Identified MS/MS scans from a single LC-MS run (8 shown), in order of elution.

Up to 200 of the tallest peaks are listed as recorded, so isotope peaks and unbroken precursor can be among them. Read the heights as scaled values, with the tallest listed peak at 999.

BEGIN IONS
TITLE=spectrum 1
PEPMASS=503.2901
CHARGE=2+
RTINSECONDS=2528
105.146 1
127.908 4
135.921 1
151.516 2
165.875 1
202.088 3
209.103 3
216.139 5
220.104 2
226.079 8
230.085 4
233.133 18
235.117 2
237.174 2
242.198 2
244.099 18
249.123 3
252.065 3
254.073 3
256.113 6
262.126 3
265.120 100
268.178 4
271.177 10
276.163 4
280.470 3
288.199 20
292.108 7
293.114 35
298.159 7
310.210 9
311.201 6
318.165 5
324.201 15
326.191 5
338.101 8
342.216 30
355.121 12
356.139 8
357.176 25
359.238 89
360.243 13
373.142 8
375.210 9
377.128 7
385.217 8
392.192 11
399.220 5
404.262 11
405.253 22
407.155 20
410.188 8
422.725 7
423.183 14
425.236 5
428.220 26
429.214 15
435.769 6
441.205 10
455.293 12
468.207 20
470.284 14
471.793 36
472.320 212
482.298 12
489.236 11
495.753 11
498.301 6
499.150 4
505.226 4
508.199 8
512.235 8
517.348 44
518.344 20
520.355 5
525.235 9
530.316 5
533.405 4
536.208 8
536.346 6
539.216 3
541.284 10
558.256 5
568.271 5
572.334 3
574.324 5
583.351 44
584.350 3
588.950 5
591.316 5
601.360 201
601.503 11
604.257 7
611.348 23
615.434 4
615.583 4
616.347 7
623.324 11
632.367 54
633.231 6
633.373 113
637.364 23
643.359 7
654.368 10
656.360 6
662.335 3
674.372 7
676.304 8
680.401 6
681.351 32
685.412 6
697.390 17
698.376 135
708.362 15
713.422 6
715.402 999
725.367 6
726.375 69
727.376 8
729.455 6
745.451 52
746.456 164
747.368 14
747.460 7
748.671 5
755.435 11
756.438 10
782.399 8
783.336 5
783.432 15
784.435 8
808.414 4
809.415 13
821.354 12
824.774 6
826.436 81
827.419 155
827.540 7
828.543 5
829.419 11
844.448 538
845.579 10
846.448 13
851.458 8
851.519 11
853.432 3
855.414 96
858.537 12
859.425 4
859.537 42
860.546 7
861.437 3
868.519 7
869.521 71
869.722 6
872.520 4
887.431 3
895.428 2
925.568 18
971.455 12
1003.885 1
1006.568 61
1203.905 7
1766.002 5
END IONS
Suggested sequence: M(ox)LLDIKTR, fairly confident, 90%
Modifications: oxidation on M1
Error: -3.2 ppm
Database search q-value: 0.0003
What each peak is: a2 233.133; y2 276.163; b3-CH4SO 310.210; y3 404.262; b4-CH4SO 425.236; b4 489.236; y4 517.348; y5 632.367; y6 745.451; y7 858.537
Likely also present: YENELALR (2+), giving b2 293.114; y3 359.238; b3 407.155; y4 472.320; y5 601.360; y6 715.402; y7 844.448

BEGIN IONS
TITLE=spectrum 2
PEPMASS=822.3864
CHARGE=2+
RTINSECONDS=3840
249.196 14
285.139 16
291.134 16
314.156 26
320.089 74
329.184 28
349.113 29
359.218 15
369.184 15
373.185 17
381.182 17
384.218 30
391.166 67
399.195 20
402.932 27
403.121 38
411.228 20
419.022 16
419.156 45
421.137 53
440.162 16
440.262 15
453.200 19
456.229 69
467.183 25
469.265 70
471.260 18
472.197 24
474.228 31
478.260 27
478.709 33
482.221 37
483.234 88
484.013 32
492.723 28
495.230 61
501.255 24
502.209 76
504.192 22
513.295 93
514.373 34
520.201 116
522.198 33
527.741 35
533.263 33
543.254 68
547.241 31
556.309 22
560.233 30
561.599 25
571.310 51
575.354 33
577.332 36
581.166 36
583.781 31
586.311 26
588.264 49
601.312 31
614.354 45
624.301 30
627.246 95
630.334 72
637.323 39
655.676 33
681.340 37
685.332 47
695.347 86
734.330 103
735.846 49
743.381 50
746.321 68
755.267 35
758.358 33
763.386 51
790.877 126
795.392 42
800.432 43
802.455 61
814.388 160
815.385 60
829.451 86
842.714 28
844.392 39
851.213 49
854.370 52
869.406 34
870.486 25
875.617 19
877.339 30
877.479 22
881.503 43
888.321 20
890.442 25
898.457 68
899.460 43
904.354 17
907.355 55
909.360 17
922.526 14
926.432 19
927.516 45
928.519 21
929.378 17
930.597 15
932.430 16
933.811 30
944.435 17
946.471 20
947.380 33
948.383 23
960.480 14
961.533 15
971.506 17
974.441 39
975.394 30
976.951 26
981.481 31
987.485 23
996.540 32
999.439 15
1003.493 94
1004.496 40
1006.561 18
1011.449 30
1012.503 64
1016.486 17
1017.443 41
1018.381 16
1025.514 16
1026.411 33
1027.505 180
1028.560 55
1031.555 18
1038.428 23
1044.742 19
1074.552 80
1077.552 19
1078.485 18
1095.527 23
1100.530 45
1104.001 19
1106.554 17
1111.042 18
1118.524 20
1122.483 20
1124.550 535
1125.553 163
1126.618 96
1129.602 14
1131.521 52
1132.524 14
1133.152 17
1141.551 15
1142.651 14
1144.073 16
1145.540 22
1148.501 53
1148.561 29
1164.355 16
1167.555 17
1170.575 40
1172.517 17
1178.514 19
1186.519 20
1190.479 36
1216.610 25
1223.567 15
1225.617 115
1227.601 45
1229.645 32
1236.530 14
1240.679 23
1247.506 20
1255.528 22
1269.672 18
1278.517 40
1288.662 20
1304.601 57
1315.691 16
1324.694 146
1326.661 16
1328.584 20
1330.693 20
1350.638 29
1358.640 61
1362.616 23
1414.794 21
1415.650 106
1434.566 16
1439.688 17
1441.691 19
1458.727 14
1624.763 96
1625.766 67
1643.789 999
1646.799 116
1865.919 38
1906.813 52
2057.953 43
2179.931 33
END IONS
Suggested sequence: M(ox)GDVTPEGTYVSPFK, fairly confident, 90%
Modifications: oxidation on M1
Error: +2.1 ppm
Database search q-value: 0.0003
What each peak is: b3 320.089; b4 419.156; y4 478.260; b5 520.201; y5 577.332; y8 898.457; y8 M+1 899.460; b9 904.354; y9 1027.505; y10-H2O 1106.554; y10 1124.550; y10 M+1 1125.553; b11-H2O 1148.501; y11 1225.617; y12 1324.694; y13 1439.688

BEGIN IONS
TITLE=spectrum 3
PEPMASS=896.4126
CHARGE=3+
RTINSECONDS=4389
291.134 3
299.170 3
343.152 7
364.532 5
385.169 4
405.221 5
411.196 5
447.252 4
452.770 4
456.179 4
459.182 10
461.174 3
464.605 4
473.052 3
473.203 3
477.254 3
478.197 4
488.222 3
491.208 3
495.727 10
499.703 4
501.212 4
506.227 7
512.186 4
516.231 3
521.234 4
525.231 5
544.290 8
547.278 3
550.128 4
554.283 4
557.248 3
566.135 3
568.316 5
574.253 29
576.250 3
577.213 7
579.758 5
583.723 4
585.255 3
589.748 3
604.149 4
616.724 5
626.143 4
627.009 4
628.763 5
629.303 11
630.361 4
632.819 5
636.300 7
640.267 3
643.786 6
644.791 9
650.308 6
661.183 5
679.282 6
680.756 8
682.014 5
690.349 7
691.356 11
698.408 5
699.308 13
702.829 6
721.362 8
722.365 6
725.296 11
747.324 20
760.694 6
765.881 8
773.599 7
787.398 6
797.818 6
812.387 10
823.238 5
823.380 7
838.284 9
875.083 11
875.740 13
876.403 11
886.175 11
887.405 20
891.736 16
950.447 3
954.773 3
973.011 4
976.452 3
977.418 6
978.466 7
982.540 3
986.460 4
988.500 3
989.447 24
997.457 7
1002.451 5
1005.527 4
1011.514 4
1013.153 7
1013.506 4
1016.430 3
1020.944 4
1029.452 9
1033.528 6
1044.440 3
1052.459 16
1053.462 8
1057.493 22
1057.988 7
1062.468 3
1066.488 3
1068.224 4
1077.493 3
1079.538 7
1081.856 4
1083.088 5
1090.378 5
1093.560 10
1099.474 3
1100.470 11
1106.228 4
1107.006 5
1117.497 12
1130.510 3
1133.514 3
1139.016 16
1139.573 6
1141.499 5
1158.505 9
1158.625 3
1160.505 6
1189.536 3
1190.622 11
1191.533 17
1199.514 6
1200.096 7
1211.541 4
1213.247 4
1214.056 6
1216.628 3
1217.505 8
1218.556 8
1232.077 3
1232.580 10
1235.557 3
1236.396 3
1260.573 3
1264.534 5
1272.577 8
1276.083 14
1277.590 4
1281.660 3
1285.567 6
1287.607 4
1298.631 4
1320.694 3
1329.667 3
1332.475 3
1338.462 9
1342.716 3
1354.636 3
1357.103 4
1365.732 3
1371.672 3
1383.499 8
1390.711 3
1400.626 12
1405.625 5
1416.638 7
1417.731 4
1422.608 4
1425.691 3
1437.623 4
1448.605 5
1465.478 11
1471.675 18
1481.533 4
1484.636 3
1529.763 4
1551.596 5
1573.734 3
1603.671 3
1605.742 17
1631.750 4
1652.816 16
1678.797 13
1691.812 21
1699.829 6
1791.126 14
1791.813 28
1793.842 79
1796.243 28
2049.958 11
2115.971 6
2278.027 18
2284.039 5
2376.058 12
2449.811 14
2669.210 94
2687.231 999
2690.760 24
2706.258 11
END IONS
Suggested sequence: HSSVYPTQEELEAVQNM(ox)VSHTER, fairly confident, 90%
Modifications: oxidation on M17
Error: -5.0 ppm
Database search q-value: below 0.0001
What each peak is: b4 411.196; b9-H2O(2+) 506.227; y4-NH3 525.231; b5 574.253; b10(2+) 579.758; y5 629.303; b11(2+) 636.300; precursor-CH4SO(3+) 875.083; y8 989.447; b9 1029.452; y18(2+) 1057.493; y18(2+) M+1 1057.988; y9-H2O 1099.474; y9-NH3 1100.470; y9 1117.497; y19-NH3(2+) 1130.510; b20-NH3(2+) 1133.514; y19(2+) 1139.016; b10 1158.505; y21(2+) 1232.077; y11 1287.607; b12 1400.626; y12 1416.638; b13 1471.675; y13 1529.763; precursor 2687.231

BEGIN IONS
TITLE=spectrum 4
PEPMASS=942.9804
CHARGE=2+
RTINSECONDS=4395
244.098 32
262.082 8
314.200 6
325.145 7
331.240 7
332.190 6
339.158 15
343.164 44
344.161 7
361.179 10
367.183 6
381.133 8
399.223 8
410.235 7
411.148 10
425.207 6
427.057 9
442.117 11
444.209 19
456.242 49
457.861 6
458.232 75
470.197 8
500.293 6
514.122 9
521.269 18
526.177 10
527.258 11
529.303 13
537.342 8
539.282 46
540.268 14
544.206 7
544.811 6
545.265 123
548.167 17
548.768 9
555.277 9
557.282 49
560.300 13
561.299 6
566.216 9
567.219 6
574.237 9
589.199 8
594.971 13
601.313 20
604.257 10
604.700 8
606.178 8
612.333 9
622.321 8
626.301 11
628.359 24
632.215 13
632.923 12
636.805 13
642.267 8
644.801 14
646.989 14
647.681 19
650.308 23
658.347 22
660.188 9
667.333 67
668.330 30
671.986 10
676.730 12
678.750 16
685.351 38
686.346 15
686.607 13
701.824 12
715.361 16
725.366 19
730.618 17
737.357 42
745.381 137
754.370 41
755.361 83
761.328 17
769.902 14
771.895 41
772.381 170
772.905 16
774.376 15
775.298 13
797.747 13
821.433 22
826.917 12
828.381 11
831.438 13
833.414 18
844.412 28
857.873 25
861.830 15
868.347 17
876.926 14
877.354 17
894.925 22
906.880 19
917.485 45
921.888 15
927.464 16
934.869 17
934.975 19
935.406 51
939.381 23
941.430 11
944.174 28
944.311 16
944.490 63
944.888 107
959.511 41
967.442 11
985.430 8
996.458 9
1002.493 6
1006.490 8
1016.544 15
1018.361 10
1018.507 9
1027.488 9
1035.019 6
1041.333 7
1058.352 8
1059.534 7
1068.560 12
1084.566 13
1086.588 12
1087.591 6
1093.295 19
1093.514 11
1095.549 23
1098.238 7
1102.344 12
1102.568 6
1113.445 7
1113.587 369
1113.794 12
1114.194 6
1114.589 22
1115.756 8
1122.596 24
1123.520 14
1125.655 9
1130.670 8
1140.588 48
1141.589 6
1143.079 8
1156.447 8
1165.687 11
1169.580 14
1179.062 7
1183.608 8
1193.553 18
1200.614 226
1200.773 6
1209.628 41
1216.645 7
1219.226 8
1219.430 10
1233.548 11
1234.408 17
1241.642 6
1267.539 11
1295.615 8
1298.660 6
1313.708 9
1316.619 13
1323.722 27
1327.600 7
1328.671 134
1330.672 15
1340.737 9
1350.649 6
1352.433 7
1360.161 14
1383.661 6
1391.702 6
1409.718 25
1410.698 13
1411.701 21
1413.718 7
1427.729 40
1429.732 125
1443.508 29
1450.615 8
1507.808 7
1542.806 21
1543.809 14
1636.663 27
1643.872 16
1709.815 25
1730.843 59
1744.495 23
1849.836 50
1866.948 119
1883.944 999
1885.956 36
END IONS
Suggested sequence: NVEITEQLANGRHFTR, fairly confident, 90%
Modifications: none
Error: -7.4 ppm
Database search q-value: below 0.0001
What each peak is: b3-H2O 325.145; b3 343.164; b4 456.242; b5-H2O 539.282; b5-NH3 540.268; b5 557.282; y4 560.300; y4 M+1 561.299; b6 686.346; y12(2+) 715.361; y13(2+) 771.895; b8 927.464; b10-NH3 1095.549; b11 1169.580; y11 1328.671; y12-H2O 1411.701; y12 1429.732; y13 1542.806; y13 M+1 1543.809

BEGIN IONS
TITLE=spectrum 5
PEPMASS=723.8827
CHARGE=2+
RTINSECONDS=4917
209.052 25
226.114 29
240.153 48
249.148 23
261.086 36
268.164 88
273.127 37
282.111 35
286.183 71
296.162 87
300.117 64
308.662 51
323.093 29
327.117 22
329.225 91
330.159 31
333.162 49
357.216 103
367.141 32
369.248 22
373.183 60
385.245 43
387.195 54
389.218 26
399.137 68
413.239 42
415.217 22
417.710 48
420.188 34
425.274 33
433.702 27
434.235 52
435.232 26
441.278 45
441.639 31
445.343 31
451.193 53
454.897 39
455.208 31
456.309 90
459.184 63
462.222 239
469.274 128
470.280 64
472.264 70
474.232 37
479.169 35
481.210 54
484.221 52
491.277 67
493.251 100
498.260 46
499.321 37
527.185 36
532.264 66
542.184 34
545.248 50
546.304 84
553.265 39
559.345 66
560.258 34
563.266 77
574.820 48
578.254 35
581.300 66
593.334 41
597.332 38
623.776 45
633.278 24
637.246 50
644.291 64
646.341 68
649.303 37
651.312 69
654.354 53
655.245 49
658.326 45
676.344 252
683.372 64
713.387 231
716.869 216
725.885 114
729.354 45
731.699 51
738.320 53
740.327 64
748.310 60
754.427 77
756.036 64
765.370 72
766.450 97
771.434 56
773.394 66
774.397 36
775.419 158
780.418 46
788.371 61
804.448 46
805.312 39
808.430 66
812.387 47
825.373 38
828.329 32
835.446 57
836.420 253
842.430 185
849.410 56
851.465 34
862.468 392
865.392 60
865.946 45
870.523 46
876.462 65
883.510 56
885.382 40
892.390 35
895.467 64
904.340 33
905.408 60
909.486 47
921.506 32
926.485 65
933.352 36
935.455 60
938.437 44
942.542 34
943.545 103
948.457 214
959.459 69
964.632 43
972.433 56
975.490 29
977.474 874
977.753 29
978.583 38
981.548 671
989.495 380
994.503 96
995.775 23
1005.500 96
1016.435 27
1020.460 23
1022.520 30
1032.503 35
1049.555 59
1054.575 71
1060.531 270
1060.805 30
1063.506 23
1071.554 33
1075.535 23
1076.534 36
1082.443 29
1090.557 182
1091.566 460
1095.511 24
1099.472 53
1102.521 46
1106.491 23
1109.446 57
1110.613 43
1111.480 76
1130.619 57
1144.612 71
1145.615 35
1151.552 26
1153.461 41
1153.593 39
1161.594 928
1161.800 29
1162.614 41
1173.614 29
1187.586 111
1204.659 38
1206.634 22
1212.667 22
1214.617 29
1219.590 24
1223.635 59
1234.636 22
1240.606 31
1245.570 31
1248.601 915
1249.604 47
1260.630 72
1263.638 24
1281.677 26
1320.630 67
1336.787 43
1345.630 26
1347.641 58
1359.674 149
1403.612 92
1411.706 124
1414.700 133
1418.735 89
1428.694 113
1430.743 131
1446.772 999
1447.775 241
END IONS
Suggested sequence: ATLALDSVLTEEGK, confident, 99%
Modifications: none
Error: -7.2 ppm
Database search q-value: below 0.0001
What each peak is: b3-H2O 268.164; b4 357.216; internal LALD 413.239; internal LDSV 415.217; y4 462.222; y5-H2O 545.248; y5 563.266; y11(2+) 581.300; b7-H2O 654.354; y6 676.344; b8 771.434; y7 775.419; y8 862.468; y9-H2O 959.459; y9 977.474; y10 1090.557; y11 1161.594; precursor 1446.772; precursor M+1 1447.775

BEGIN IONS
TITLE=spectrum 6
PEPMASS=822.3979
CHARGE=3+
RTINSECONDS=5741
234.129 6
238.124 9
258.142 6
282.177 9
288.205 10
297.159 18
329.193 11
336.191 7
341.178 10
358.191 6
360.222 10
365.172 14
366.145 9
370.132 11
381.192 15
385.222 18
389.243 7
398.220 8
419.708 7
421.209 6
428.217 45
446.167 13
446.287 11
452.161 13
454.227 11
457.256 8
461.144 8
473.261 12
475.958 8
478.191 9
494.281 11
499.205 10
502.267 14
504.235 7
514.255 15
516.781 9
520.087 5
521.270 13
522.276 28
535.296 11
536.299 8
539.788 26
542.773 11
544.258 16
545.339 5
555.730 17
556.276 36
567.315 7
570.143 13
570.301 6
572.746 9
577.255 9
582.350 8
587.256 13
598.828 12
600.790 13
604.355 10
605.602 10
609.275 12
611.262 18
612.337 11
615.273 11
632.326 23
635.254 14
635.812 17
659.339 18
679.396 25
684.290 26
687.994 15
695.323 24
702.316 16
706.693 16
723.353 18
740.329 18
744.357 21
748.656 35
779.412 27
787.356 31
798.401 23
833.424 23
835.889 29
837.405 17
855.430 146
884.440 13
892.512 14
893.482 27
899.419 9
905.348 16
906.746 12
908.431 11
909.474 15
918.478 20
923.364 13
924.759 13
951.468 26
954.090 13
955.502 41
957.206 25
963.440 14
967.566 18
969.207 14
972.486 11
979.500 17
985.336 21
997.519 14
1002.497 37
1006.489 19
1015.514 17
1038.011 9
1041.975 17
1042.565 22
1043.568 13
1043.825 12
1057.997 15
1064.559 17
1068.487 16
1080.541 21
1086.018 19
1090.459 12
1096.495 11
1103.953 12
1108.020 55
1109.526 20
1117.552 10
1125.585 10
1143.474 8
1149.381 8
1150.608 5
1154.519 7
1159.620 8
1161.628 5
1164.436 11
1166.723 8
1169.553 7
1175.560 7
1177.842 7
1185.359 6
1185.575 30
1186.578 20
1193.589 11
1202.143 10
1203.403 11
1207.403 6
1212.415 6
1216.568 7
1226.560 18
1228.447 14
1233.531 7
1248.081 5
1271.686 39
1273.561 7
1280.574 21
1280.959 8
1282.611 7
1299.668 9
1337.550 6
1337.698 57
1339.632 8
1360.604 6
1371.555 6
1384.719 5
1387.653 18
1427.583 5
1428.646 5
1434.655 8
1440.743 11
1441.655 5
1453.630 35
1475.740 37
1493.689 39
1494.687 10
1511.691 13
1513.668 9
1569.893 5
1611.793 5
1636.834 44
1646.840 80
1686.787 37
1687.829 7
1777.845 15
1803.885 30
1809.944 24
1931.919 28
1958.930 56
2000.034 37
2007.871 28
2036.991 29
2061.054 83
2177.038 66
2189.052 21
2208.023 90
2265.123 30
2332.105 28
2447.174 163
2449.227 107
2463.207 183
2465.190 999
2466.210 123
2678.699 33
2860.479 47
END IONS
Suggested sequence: EKFGAVFLWDSGSSVGEITGHNK, fairly confident, 90%
Modifications: none
Error: -12.3 ppm
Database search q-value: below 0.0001
What each peak is: b2 258.142; y3-NH3 381.192; y8-NH3(2+) 419.708; y8(2+) 428.217; y10(2+) 521.270; b9(2+) 539.788; y5 556.276; b6 632.326; b7 779.412; y15(2+) 787.356; y7 798.401; y8-H2O 837.405; y8 855.430; y17-H2O(2+) 908.431; y19(2+) 1002.497; b10-H2O 1175.560; y12 1185.575; y12 M+1 1186.578; b10 1193.589; y14 1387.653; b14-H2O 1493.689; b14-H2O M+1 1494.687; b14 1511.691; y16 1686.787; y21 2208.023; precursor 2465.190; precursor M+1 2466.210

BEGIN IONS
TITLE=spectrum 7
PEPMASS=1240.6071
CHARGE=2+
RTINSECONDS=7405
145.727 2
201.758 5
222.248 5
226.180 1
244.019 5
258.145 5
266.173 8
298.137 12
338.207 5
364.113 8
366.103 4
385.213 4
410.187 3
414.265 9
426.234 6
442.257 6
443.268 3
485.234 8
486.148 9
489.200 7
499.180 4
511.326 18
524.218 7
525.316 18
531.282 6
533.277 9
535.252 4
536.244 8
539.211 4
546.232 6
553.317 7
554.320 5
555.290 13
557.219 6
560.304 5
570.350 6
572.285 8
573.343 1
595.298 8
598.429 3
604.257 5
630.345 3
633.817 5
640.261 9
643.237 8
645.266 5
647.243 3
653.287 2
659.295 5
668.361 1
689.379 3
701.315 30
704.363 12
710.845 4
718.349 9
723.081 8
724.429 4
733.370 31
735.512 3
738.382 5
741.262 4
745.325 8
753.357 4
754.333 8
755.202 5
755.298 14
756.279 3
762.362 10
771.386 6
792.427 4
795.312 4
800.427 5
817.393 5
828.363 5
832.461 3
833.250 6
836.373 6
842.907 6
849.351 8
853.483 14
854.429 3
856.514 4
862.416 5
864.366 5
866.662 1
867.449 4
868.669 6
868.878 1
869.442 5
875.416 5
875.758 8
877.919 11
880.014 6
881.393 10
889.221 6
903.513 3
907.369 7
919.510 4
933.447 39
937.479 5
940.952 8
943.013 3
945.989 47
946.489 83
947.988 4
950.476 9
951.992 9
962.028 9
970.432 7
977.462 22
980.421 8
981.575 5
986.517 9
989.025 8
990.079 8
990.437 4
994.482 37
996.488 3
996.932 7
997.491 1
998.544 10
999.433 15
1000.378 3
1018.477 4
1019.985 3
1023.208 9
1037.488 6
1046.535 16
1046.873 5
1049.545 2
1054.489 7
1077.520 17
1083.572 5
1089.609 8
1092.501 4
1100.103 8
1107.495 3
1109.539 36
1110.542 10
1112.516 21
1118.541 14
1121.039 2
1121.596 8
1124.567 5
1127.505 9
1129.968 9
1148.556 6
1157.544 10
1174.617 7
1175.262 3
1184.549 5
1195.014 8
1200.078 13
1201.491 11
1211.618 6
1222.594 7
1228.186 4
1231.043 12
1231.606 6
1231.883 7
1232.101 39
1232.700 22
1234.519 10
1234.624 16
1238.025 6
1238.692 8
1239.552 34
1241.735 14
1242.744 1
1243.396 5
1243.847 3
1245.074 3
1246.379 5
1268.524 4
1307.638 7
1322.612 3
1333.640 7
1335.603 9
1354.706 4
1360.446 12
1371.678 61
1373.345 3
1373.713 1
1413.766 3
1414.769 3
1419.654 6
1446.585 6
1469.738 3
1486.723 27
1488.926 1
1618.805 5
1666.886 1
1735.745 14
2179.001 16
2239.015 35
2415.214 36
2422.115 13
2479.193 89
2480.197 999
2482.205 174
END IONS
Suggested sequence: QILSEM(ox)YIDPDLLAELSEEQK, fairly confident, 90%
Modifications: oxidation on M6
Error: -1.7 ppm
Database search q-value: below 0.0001
What each peak is: y2-NH3 258.145; b3-NH3 338.207; b4 442.257; b6-NH3 701.315; b6 718.349; y6 733.370; y7 862.416; b7-NH3 864.366; b7 881.393; y8 933.447; b8-NH3 977.462; b8 994.482; y17(2+) 1019.985; y9 1046.535; y18-H2O(2+) 1054.489; b9-NH3 1092.501; precursor-H2O(2+) 1231.606; precursor-NH3(2+) 1232.101; y12 1371.678; y13 1486.723; b14 1618.805; precursor 2480.197

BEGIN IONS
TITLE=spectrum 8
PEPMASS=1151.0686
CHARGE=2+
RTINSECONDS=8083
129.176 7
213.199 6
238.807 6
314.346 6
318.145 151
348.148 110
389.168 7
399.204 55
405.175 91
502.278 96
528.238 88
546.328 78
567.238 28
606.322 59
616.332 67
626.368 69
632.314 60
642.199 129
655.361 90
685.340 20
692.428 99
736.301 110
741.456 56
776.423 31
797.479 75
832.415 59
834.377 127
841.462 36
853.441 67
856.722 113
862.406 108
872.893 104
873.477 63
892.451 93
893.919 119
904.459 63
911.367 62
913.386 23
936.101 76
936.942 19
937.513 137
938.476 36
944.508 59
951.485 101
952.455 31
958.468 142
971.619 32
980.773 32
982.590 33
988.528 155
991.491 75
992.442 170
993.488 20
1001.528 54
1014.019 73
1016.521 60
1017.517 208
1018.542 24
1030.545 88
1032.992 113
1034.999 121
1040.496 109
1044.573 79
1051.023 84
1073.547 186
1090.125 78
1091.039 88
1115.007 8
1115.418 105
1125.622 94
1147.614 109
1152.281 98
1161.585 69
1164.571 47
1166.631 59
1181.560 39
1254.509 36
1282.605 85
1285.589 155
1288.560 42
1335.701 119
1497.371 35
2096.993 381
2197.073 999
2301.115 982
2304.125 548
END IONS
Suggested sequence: VDKNDIFAIGSLM(ox)DDYLGLVS, fairly confident, 90%
Modifications: oxidation on M13
Error: -0.9 ppm
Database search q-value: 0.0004
What each peak is: b6 685.340; b7 832.415; a9 988.528; b18(2+) 992.442; b9 1016.521; y19-H2O(2+) 1034.999; b19-NH3(2+) 1040.496; b10 1073.547; y12 1285.589; b19 2096.993

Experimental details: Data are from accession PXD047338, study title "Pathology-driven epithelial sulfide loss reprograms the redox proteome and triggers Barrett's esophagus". The sample analysed here came from Homo sapiens. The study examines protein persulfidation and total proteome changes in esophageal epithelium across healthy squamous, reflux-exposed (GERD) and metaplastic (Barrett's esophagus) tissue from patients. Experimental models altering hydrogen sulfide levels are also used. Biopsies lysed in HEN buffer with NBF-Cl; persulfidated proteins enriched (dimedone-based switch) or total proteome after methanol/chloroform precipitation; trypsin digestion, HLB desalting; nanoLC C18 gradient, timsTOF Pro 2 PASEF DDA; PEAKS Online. The sample: material: esophageal biopsy. Proteins were subjected to digestion with trypsin. Spectra from timsTOF Pro 2.